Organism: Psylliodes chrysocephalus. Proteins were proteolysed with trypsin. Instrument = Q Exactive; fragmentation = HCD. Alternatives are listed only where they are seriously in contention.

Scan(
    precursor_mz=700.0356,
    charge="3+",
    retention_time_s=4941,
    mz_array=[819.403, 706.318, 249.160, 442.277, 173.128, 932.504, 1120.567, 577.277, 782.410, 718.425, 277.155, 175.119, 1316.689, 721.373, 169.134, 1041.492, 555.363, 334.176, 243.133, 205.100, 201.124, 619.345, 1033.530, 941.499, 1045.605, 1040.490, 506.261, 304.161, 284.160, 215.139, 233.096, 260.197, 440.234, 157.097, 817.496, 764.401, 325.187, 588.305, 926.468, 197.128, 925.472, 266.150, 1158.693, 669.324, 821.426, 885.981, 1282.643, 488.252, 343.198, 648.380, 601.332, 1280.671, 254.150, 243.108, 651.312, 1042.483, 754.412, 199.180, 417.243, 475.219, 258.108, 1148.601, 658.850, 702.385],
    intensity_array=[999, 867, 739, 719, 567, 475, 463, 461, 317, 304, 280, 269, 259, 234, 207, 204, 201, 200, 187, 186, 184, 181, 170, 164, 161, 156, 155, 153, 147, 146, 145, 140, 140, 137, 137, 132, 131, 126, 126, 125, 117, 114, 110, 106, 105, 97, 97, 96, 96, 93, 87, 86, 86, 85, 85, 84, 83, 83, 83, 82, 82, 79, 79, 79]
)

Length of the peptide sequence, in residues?
Residue count: 18.

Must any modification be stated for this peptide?
Yes, it has carbamidomethylation on C15.

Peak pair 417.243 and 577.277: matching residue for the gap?
The gap comes to 160.034. The residue that fits is cysteine (C) with carbamidomethylation, residue mass 160.031.

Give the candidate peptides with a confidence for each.
YIGLTAYPVSTLLEC(cam)IER (99%)

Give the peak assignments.
y1 (175.119), y2 (304.161), y3 (417.243), y4 (577.277), y5 (706.318), y6 (819.403), y8 (1033.530), y9 (1120.567), y11 (1316.689), y11(2+) (658.850), b2 (277.155), b3 (334.176), b6 (619.345), b7 (782.410), b6-H2O (601.332), b7-H2O (764.401), b11-H2O (1148.601), a2 (249.160), a7 (754.412), int(PV-CO) (169.134), int(PV) (197.128), int(LT) (215.139), int(LE) (243.133), int(PVS-H2O) (266.150), int(PVS) (284.160), int(GLTA) (343.198)
Probably mixed in: TMLELLNQLDGFSSTADIK, 3+, precursor 699.36. Ions: b2 (233.096), y2 (260.197), b4 (475.219), b5 (588.305), y7 (721.373), y10 (1040.490)